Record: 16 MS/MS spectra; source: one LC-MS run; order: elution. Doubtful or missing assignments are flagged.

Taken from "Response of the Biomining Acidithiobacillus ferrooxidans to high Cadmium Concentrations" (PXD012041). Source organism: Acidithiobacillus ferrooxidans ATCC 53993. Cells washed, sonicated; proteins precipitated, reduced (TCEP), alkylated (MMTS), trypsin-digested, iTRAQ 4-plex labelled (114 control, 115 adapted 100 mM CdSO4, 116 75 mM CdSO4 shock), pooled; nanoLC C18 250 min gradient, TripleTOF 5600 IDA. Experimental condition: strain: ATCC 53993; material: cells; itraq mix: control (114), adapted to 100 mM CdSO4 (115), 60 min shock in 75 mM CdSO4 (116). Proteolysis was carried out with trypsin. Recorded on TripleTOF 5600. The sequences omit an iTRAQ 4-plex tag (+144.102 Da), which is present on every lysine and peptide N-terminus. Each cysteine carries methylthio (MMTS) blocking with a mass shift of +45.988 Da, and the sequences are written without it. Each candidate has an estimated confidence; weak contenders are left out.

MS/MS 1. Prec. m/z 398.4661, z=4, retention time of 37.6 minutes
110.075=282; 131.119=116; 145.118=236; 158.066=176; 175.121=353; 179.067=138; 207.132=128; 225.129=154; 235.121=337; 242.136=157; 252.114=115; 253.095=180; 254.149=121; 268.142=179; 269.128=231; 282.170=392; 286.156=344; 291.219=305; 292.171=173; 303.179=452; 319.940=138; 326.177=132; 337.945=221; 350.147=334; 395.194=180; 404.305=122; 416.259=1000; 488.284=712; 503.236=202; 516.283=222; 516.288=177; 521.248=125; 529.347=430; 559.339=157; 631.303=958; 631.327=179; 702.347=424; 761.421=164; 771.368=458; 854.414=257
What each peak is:
m/z 175.121: y_1 +R
m/z 303.179: y_2 +Q
m/z 416.259: y_3 +L
m/z 529.347: y_4 +L
m/z 282.170: b_1 +H
m/z 516.283: b_3 +PH
m/z 631.303: b_4 +D
m/z 702.347: b_5 +A
m/z 395.194: b_6++ +S
m/z 286.156: y_2-NH3
m/z 771.368: b_6-H2O
m/z 488.284: a_3
m/z 235.121: int. PH
m/z 253.095: int. HD
m/z 350.147: int. PHD
Candidate sequences:
* HPHDASTATLLQR | 99%

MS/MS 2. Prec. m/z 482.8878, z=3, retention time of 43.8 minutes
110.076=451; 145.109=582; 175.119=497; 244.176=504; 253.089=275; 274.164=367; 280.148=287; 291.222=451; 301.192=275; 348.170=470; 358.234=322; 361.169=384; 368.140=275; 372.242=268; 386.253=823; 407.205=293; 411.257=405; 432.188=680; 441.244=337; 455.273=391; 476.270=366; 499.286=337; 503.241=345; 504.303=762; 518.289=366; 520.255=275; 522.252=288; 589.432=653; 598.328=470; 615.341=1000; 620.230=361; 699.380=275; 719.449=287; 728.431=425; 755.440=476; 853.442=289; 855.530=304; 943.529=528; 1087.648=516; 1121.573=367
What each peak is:
m/z 620.230: y_5
m/z 244.176: b_1 +V
m/z 386.253: b_3 +AA
m/z 598.328: b_5 +PD
m/z 699.380: b_6 +T
m/z 145.109: cleaved tag
Candidate sequences:
* VAAPDTQDDHAY | 90%

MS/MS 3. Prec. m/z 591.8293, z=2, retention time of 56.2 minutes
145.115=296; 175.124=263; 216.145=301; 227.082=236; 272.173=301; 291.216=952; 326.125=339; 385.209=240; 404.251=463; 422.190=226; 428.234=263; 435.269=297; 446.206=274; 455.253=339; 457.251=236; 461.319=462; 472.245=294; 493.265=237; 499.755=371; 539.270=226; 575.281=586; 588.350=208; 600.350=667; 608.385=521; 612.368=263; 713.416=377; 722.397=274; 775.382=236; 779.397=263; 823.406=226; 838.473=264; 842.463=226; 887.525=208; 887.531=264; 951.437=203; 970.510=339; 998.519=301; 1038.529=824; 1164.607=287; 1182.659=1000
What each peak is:
m/z 291.216: y_1 +K
m/z 461.319: y_3 +GI
m/z 608.385: y_4 +F
m/z 838.473: y_6 +TE
m/z 216.145: b_1 +A
m/z 575.281: b_4 +ETE
m/z 1182.659: parent
Candidate sequences:
* AETEFGIK | 99%

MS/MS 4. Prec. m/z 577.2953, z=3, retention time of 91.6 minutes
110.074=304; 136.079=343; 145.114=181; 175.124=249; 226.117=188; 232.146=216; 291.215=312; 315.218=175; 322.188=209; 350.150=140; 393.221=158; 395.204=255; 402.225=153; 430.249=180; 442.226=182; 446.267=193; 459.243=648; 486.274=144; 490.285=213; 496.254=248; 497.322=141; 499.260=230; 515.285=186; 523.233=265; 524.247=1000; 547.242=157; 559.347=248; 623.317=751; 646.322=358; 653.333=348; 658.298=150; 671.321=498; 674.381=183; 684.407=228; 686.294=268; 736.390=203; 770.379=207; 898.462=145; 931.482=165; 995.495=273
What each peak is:
m/z 446.267: y_4
m/z 559.347: y_5 +L
m/z 674.381: y_6 +D
m/z 931.482: y_9 +GAE
m/z 232.146: b_1 +S
m/z 523.233: b_4 +SM(+15.99)G
m/z 686.294: b_5 +Y
m/z 658.298: a_5
Candidate sequences:
* SSM(+15.99)GYLGAEDLSALR | 90%
Likely interfering peptide: SYEVIPQVPDHFR (3+), giving y_2 322.188, b_2 395.204, y_3 459.243, b_3 524.247, b_4 623.317, y_5 671.321

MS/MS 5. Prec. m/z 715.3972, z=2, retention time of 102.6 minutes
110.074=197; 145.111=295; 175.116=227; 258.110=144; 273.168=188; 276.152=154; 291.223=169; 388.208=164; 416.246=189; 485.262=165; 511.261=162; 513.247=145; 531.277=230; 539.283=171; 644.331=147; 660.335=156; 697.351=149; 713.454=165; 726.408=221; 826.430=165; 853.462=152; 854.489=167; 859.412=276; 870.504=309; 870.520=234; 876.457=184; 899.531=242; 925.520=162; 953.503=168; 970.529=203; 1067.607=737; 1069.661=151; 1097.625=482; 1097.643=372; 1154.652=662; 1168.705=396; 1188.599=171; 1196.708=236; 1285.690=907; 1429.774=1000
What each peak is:
m/z 175.116: y_1 +R
m/z 713.454: y_7
m/z 899.531: y_9 +GE
m/z 1067.607: y_11 +PA
m/z 1154.652: y_12 +S
m/z 276.152: b_1 +M
m/z 531.277: b_4 +SPA
m/z 258.110: int. AGE
m/z 539.283: int. PAGEAL
Candidate sequences:
* MSPAGEALLAVAR | 90%

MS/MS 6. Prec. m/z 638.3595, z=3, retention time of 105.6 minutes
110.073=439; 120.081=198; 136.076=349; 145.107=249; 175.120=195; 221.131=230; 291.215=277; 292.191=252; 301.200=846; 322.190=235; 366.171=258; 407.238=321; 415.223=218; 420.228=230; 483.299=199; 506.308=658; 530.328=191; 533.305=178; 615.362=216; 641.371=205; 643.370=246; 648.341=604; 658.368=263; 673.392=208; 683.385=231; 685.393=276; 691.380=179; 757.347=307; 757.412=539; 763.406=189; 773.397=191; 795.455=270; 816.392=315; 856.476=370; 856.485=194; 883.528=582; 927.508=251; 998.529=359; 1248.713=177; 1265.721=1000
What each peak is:
m/z 175.120: y_1 +R
m/z 673.392: y_6
m/z 883.528: y_8 +PL
m/z 1265.721: y_11 +PER
m/z 420.228: b_2 +FQ
m/z 648.341: b_4 +ID
m/z 120.081: immonium F
m/z 145.107: cleaved tag
Candidate sequences:
* FQIDPERPLVAQISR | 90%

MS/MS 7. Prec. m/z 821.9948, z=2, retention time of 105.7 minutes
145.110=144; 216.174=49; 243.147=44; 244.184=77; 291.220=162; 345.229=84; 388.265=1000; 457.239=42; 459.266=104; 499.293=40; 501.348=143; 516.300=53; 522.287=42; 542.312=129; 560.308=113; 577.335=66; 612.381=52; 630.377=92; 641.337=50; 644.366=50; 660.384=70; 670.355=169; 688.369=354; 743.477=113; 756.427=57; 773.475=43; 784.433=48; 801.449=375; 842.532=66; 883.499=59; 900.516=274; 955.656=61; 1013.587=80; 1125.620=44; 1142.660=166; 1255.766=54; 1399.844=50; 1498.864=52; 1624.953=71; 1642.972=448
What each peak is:
m/z 291.220: y_1 +K
m/z 388.265: y_2 +P
m/z 501.348: y_3 +I
m/z 743.477: y_5 +IE
m/z 842.532: y_6 +V
m/z 1399.844: y_11
m/z 345.229: b_2 +VT
m/z 459.266: b_3 +N
m/z 560.308: b_4 +T
m/z 688.369: b_5 +Q
m/z 801.449: b_6 +L
m/z 900.516: b_7 +V
m/z 1013.587: b_8 +I
m/z 1142.660: b_9 +E
m/z 612.381: y_4-H2O
m/z 542.312: b_4-H2O
m/z 670.355: b_5-H2O
m/z 784.433: b_6-NH3
m/z 883.499: b_7-NH3
m/z 1125.620: b_9-NH3
m/z 457.239: int. NTQL
Candidate sequences:
* VTNTQLVIEIPK | 99%

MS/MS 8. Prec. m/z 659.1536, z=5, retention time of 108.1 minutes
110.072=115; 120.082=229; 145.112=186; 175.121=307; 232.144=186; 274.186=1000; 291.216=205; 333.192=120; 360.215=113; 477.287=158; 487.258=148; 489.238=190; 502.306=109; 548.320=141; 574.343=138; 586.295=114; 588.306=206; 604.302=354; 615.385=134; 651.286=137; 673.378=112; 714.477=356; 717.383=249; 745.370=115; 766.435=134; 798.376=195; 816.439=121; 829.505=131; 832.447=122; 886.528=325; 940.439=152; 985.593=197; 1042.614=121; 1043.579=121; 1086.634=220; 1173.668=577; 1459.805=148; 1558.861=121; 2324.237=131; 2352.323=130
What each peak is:
m/z 175.121: y_1 +R
m/z 274.186: y_2 +V
m/z 502.306: y_4 +ID
m/z 651.286: y_5 +C
m/z 798.376: y_6 +F
m/z 940.439: y_8 +AA
m/z 232.144: b_1 +S
m/z 1459.805: b_11
m/z 1558.861: b_12 +V
m/z 2352.323: b_19
m/z 886.528: b_6-H2O
m/z 1042.614: b_7-H2O
m/z 120.082: immonium F
Candidate sequences:
* SLKEASRPSNTVIERPVAQAAFCIDVR | 90%

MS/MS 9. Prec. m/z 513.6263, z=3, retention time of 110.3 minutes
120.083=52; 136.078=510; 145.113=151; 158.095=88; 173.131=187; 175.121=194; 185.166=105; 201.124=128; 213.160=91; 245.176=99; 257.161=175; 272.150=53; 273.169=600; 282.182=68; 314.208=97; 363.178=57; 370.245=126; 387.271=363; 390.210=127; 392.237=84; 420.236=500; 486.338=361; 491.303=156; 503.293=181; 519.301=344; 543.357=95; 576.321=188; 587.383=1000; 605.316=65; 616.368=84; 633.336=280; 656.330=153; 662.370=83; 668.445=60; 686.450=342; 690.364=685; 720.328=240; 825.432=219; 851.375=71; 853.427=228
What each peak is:
m/z 175.121: y_1 +R
m/z 387.271: y_3 +LV
m/z 486.338: y_4 +V
m/z 587.383: y_5 +T
m/z 686.450: y_6 +V
m/z 273.169: b_1 +Q
m/z 420.236: b_2 +F
m/z 519.301: b_3 +V
m/z 576.321: b_4 +G
m/z 633.336: b_5 +G
m/z 690.364: b_6 +G
m/z 853.427: b_7 +Y
m/z 257.161: y_2-NH3
m/z 370.245: y_3-NH3
m/z 668.445: y_6-H2O
m/z 245.176: a_1
m/z 392.237: a_2
m/z 491.303: a_3
m/z 662.370: a_6
m/z 825.432: a_7
m/z 201.124: int. VT
m/z 213.160: int. VL
m/z 136.078: immonium Y
Candidate sequences:
* QFVGGGYVTVLVR | 99%

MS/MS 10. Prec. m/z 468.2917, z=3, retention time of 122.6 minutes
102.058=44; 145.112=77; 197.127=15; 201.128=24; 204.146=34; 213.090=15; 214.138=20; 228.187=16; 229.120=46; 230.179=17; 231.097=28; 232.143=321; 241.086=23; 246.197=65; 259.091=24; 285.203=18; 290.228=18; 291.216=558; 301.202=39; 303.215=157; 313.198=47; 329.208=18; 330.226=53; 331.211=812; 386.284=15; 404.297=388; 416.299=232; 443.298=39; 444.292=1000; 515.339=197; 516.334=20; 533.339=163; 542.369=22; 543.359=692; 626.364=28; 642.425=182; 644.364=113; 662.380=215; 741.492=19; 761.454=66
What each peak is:
m/z 291.216: y_1 +K
m/z 404.297: y_2 +L
m/z 533.339: y_3 +E
m/z 662.380: y_4 +E
m/z 761.454: y_5 +V
m/z 232.143: b_1 +S
m/z 331.211: b_2 +V
m/z 444.292: b_3 +I
m/z 543.359: b_4 +V
m/z 642.425: b_5 +V
m/z 741.492: b_6 +V
m/z 386.284: y_2-H2O
m/z 515.339: y_3-H2O
m/z 644.364: y_4-H2O
m/z 313.198: b_2-H2O
m/z 204.146: a_1
m/z 303.215: a_2
m/z 416.299: a_3
m/z 231.097: int. EE-CO
m/z 259.091: int. EE
Candidate sequences:
* SVIVVVEELK | 99%

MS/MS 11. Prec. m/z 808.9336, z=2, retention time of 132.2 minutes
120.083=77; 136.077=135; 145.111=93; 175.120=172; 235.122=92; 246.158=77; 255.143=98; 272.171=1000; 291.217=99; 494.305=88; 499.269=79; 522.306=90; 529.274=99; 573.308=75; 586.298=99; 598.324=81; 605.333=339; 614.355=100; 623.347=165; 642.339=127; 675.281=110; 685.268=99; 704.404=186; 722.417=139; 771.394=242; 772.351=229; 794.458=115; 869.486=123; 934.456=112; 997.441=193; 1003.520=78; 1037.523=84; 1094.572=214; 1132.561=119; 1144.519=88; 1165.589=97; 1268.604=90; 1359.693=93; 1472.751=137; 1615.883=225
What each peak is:
m/z 175.120: y_1 +R
m/z 1003.520: y_9
m/z 1132.561: y_10 +E
m/z 1359.693: y_12 +NL
m/z 614.355: b_4
Candidate sequences:
* LNLEMAVEEGVLR | 90%

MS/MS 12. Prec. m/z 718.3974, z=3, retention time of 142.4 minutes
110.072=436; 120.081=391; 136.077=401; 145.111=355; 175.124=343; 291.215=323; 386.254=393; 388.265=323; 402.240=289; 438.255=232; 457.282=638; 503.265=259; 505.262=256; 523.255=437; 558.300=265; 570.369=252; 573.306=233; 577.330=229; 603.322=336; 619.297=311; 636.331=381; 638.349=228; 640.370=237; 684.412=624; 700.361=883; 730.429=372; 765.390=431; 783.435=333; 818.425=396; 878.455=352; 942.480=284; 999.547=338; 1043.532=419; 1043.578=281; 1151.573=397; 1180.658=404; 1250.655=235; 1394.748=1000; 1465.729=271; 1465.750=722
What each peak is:
m/z 603.322: y_6
m/z 700.361: y_7 +P
m/z 942.480: y_9 +EI
m/z 386.254: b_3 +VAA
m/z 457.282: b_4 +A
m/z 570.369: b_5 +L
m/z 684.412: b_6 +N
m/z 999.547: b_9 +VTD
Candidate sequences:
* VAAALNVTDLVEIPGTAQAR | 90%

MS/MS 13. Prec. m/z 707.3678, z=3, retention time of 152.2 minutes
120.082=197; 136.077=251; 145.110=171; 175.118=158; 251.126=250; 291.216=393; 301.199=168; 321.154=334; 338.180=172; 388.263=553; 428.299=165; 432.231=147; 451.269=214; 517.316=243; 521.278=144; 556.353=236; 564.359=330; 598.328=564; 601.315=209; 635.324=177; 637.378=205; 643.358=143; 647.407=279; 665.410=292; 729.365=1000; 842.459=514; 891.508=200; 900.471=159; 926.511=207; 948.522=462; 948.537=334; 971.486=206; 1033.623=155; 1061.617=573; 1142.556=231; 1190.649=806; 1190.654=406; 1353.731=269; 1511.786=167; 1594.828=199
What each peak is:
m/z 175.118: y_1 +R
m/z 926.511: y_8
m/z 521.278: b_3 +QTF
m/z 635.324: b_5 +GG
m/z 120.082: immonium F
m/z 145.110: cleaved tag
Candidate sequences:
* QTFGGSMIIDPWGQVLAR | 60%
* something else | 40%

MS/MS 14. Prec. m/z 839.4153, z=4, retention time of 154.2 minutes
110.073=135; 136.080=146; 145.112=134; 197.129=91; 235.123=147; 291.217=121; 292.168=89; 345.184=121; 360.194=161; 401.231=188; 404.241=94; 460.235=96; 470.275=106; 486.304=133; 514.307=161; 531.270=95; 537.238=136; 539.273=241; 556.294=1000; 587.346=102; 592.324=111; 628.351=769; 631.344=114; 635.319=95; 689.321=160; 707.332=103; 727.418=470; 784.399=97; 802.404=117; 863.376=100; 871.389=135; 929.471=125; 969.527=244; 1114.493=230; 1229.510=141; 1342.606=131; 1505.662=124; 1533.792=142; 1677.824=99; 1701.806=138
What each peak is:
m/z 556.294: y_4
m/z 871.389: y_7 +EAD
m/z 1114.493: y_10 +GAD
m/z 1229.510: y_11 +D
m/z 1342.606: y_12 +I
m/z 1505.662: y_13 +Y
m/z 1701.806: y_15 +PV
m/z 401.231: b_3 +AQG
m/z 514.307: b_4 +L
m/z 628.351: b_5 +N
m/z 727.418: b_6 +V
m/z 539.273: y_4-NH3
m/z 1677.824: parent++
m/z 197.129: int. PV
m/z 110.073: immonium H
Candidate sequences:
* AQGLNVLELNATGDIPVYIDGADEADPHFR | 90%

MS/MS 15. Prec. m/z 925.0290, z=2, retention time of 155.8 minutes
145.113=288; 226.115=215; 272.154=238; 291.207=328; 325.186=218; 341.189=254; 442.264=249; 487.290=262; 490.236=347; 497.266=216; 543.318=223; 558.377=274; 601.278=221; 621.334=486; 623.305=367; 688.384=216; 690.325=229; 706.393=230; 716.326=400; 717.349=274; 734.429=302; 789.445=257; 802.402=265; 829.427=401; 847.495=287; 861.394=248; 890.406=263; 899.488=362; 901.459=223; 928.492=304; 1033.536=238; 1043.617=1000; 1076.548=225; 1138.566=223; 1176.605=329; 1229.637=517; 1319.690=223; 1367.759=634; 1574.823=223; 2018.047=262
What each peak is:
m/z 789.445: y_6
m/z 621.334: b_4
m/z 734.429: b_5 +L
m/z 847.495: b_6 +I
Candidate sequences:
* VVYDLINVIQGEAK | 90%

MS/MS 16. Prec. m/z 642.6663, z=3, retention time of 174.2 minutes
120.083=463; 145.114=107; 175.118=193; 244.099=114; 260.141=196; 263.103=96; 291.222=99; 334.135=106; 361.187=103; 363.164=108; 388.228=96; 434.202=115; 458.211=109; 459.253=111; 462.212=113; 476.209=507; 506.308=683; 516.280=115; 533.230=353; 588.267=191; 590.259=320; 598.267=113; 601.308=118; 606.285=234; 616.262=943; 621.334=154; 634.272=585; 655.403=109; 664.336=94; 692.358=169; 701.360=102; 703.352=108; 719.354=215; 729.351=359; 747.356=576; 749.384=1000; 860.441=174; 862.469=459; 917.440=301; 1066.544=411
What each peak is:
m/z 175.118: y_1 +R
m/z 506.308: y_4 +FAL
m/z 621.334: y_5 +D
m/z 749.384: y_7 +GA
m/z 862.469: y_8 +I
m/z 260.141: b_1 +D
m/z 361.187: b_2 +T
m/z 476.209: b_3 +D
m/z 533.230: b_4 +G
m/z 634.272: b_5 +T
m/z 747.356: b_6 +L
m/z 860.441: b_7 +L
m/z 616.262: b_5-H2O
m/z 729.351: b_6-H2O
m/z 606.285: a_5
m/z 263.103: int. DF
m/z 120.083: immonium F
Candidate sequences:
* DTDGTLLGFIGADFALR | 99%